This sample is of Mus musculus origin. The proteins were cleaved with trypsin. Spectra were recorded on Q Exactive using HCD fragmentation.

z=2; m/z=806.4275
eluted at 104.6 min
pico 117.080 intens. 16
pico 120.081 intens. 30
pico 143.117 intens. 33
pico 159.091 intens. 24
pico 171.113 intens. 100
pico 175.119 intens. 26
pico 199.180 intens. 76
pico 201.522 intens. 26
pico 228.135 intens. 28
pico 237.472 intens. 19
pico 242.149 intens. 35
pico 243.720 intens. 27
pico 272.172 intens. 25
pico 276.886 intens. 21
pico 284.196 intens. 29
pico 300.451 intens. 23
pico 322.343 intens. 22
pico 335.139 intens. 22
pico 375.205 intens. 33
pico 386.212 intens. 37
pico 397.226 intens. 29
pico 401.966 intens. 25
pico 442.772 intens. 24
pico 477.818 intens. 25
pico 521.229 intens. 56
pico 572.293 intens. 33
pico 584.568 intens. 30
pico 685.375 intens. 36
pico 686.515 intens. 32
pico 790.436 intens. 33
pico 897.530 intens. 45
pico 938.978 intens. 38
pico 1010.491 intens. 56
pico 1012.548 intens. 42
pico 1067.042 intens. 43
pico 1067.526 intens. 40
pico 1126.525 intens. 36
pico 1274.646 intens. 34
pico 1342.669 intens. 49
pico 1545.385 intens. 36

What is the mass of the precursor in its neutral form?
1610.840 Da, from (m/z − 1.00728) × 2.

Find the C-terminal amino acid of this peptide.
Arginine, symbol R.

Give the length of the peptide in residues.
Residues: 15.

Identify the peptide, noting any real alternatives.
VAVGSDADLVIWNPR
Est. probability: 0.99

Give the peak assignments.
175.12 -> y1, 272.17 -> y2, 386.21 -> y3, 572.29 -> y4, 685.38 -> y5, 897.53 -> y7, 1012.55 -> y8, 1342.67 -> y12, 171.11 -> b2, 143.12 -> a2, 228.14 -> internal-AVG, 159.09 -> imm. W

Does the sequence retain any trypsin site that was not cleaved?
There are none.

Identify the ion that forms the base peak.
The signal at m/z 171.113 corresponds to b2, namely the first 2 residues (VA), charge 1+.

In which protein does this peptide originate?
Dihydropyrimidinase-related protein 4 (Dpysl4, O35098), residues 401 to 415.

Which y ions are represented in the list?
y1, y2, y3, y4, y5, y7, y8 and y12.